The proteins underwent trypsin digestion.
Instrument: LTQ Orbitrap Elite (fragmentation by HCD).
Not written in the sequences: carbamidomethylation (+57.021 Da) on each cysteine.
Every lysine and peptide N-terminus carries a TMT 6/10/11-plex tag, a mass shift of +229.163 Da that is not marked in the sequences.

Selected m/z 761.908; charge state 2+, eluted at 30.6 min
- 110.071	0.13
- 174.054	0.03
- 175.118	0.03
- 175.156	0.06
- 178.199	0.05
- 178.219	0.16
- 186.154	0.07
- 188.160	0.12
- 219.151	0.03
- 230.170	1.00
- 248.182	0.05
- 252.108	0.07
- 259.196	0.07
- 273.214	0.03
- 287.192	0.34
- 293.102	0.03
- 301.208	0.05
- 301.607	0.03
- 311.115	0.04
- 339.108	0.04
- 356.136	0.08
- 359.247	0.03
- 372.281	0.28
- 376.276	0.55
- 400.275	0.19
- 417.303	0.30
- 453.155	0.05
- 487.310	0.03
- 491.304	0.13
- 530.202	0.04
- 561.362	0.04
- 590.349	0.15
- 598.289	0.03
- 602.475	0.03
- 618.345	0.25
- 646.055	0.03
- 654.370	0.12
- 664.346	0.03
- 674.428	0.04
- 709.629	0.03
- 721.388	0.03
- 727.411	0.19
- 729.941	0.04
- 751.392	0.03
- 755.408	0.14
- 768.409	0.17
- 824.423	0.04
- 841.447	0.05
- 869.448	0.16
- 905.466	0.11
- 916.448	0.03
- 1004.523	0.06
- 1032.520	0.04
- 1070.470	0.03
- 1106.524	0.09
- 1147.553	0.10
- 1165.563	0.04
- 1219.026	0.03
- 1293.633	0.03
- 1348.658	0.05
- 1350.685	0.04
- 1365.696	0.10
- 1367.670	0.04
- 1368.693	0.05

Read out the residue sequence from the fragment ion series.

The neutral mass is 1521.801 Da for the 2+ precursor at m/z 761.908.

y series, reading in from the C-terminus, initial value water plus a proton (19.018):
y1 376.276: +357.258 = K(+229.16)
y2 491.304: +115.028 = D
y3 654.370: +163.066 = Y
y4 768.409: +114.039 = N
y5 905.466: +137.057 = H
Beyond the last y ion, up to the whole peptide (MH+): 617.34 = unidentified residues

b series, N-terminal end first, starting from the mass of a proton (1.007):
b1 287.192: +286.185 = G with the terminal +229.16
b2 400.275: +113.083 = L/I
b ion 618.345: +218.070 = a gap that may be A + M(+15.99), or M + S (this step gives no order)
b ion 755.408: +137.063 = H
b ion 869.448: +114.040 = N
b ion 1032.520: +163.072 = Y
b ion 1147.553: +115.033 = D
From the last b ion up to MH+ less water: 357.25 = K(+229.16)

Sequence with mass gaps: GL(218.070 Da)HNYDK. I and L are not distinguished.

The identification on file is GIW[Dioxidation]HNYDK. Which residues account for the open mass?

W[Dioxidation] accounts for the 218.070 gap (calc. 218.069).
Whole peptide: calculated 1521.798 Da, measured 1521.801.

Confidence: probable, 90%
Fragment assignments:
y1	376.276
y2	491.304
y3	654.370
y4	768.409
y5	905.466
b1	287.192
b2	400.275
b3	618.345
b4	755.408
b5	869.448
b6	1032.520
b7	1147.553
y1-NH3	359.247
y4-NH3	751.392
y6-NH3	1106.524
a1	259.196
a2	372.281
a3	590.349
a4	727.411
a6	1004.523
int(HN)	252.108
int(W[Dioxidation]H)	356.136
int(HNYD)	530.202
immonium H	110.071
cleaved tag	230.170